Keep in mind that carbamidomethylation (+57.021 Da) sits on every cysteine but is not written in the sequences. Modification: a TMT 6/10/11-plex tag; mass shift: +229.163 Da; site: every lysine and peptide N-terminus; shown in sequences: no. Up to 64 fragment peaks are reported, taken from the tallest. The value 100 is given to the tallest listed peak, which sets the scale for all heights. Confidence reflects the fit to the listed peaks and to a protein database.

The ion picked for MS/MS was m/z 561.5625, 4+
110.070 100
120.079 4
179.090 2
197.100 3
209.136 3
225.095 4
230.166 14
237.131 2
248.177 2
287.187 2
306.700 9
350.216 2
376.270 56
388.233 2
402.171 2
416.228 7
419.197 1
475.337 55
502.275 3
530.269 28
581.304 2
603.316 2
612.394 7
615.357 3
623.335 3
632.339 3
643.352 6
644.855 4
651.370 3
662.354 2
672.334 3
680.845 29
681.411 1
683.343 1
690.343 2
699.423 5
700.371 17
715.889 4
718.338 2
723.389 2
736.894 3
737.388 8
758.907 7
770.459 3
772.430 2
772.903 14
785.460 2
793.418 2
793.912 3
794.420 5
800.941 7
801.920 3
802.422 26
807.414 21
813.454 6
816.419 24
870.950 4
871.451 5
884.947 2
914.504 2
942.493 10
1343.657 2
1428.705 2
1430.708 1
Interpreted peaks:
y1 +K 376.27
y2 +V 475.34
y3 +H 612.39
y3(2+) 306.70
y4 +S 699.42
y4(2+) 350.22
y5 +A 770.46
y9(2+) 651.37
y10(2+) +E 715.89
y11(2+) +L 772.43
y12(2+) +G 800.94
y14(2+) +NL 914.50
b1 +G 287.19
b2 +E 416.23
b3 +N 530.27
b4 +L 643.35
b5 +G 700.37
b6 +L 813.45
b7 +E 942.49
b9(2+) +FR 623.34
b10(2+) +D 680.85
b11(2+) +I 737.39
b12(2+) +A 772.90
b13(2+) +S 816.42
b14(2+) +H 884.95
y4-18 681.41
b5-17 683.34
b10-17 1343.66
b10-17(2+) 672.33
b13-18(2+) 807.41
a2 388.23
a3 502.28
a4 615.36
a6 785.46
internal SH-28 197.10
internal HV-28 209.14
internal SH 225.10
internal HV 237.13
internal FRD 419.20
H immonium 110.07
F immonium 120.08
cleaved tag 230.17
Putative peptide: GENLGLEFRDIASHVK
ID confidence: 99%
PTMs: only the fixed ones
Calculated mass: 2242.2476 Da
Error: -11.9 ppm
Matched intensity: 85%
Bond coverage: 14 of 15
Protein match: Plexin-A4 (Plxna4, Q80UG2)
Protein positions: 879-894
Protein's organism: Mus musculus
Measured neutral mass: 2242.221 Da
Order taken from the database: F8-R9

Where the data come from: Taxonomy: Mus musculus. The sample: run type: fraction series; material: striatum; mixed conditions: vehicle + L-dopa and sitagliptin + L-dopa; fraction: fraction 05. Proteins were cut into peptides with trypsin. The peptide ions were fragmented by HCD; the mass spectrometer was Orbitrap Exploris 240.